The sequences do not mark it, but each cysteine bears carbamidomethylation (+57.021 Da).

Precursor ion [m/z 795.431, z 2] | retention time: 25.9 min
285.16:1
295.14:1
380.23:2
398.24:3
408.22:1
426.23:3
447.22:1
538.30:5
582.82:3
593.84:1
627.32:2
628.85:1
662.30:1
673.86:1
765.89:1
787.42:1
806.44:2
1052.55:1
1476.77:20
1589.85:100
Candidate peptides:
* LPGSAPSTLLDFFPK, probability 0.60
Precursor neutral mass: 1588.847 Da
Peak annotations: b5-H2O 408.22; b5 426.23; y4 538.30; y10++ 582.82; b9-H2O 806.44; b11 1052.55; y14 1476.77; prec 1589.85

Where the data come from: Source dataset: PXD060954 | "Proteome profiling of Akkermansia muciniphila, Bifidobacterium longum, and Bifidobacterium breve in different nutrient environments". Sample origin: Akkermansia muciniphila ATCC BAA-835. Experimental condition: strain: ATCC BAA-835; treatment: monoculture; medium: BHI base medium; material: cell pellet; time: 24 h. Protease for the digest: trypsin. Measured on timsTOF Pro.